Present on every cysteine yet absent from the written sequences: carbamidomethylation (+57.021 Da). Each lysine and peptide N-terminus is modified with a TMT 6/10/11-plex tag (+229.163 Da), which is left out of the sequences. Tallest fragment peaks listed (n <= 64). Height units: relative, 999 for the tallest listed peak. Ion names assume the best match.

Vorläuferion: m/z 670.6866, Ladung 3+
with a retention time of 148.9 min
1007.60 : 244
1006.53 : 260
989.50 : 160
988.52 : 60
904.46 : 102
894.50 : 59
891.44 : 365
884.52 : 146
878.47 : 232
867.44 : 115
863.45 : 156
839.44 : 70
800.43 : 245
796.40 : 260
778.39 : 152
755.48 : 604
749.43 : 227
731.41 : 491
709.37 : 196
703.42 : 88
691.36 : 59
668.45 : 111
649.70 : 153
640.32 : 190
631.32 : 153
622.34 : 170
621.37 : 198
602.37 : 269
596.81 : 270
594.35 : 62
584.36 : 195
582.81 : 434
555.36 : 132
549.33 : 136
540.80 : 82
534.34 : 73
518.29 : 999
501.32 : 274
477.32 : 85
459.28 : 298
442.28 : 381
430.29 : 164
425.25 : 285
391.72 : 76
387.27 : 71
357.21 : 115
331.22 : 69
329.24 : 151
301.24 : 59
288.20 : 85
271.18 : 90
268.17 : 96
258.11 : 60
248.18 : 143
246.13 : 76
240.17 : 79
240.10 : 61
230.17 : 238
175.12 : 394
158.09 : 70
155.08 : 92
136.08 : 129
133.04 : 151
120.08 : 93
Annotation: 175.12 is y1 +R, 288.20 is y2 +I, 387.27 is y3 +V, 534.34 is y4 +F, 621.37 is y5 +S, 749.43 is y6 +Q, 878.47 is y7 +E, 1006.53 is y8 +Q, 640.32 is y10++ +CI, 329.24 is b1 +V, 430.29 is b2 +T, 501.32 is b3 +A, 602.37 is b4 +T, 731.41 is b5 +E, 891.44 is b6 +C, 158.09 is y1-NH3, 271.18 is y2-NH3, 988.52 is y8-H2O, 989.50 is y8-NH3, 631.32 is y10-H2O++, 584.36 is b4-H2O, 301.24 is a1, 703.42 is a5, 863.45 is a6, 120.08 is immonium F, 133.04 is immonium C(cam), 230.17 is cleaved tag
Call: VTATECIQEQSFVIR 99%
Modifications: only the fixed ones
Molecular formula: C84[13C]4H145N22[15N]O28S
Monoisotopic mass: 2009.0455 Da
Mass error: -3.7 ppm
Bond coverage: 14 of 14

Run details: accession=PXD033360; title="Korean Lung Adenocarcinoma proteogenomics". This sample is of Homo sapiens origin. Sample conditions: material: lung tissue; clinical group: never-smoker lung adenocarcinoma without EGFR or ALK alteration; extract: tryptic peptides, high-pH reversed-phase fraction, global proteome; fraction: 11. Proteins were digested with trypsin. MS2 spectra: HCD, acquired on Q Exactive.